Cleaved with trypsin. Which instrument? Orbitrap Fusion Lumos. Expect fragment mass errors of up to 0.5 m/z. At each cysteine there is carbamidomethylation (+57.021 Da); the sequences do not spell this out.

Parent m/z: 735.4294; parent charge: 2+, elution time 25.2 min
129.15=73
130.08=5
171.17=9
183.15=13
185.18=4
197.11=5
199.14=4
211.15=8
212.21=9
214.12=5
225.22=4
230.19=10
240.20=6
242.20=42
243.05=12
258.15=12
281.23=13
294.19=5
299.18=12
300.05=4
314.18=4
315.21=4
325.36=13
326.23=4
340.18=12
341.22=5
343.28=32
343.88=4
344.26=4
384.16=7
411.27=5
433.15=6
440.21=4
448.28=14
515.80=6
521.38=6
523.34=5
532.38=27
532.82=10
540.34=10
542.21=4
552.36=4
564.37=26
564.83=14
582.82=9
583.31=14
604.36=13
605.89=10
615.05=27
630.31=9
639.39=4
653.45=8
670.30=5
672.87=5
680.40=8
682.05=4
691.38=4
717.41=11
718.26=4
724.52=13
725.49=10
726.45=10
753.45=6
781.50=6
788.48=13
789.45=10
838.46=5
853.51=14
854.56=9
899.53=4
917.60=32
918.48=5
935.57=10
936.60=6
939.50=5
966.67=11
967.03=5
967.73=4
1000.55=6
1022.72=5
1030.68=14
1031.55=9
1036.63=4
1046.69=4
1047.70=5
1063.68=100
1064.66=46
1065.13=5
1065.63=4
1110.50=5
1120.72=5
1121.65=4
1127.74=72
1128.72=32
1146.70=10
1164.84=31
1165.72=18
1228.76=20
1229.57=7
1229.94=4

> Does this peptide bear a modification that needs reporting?
Yes. On the peptide: oxidation on M12.

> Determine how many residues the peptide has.
It contains 13 residues.

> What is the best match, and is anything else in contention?
- LKTPLEALRPGM[Oxidation]K (high)

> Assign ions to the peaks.
129.15 is y1-H2O; 1127.74 is y10; 242.20 is b2; 1128.72 is y10 13C; 343.28 is b3; 917.60 is y8; 615.05 is y11++; 564.37 is y10++; 1228.76 is y11; 448.28 is y4; 1030.68 is y9; 325.36 is b3-H2O; 788.48 is y7; 604.36 is y5; 717.41 is y6; 605.89 is y11-H2O++; 1031.55 is y9 13C; 1229.57 is y11 13C; 515.80 is y9++; 753.45 is b7; 1022.72 is b9; 918.48 is y8 13C; 294.19 is y2; 225.22 is b2-NH3; 899.53 is y8-H2O; 440.21 is b4; 718.26 is y6 13C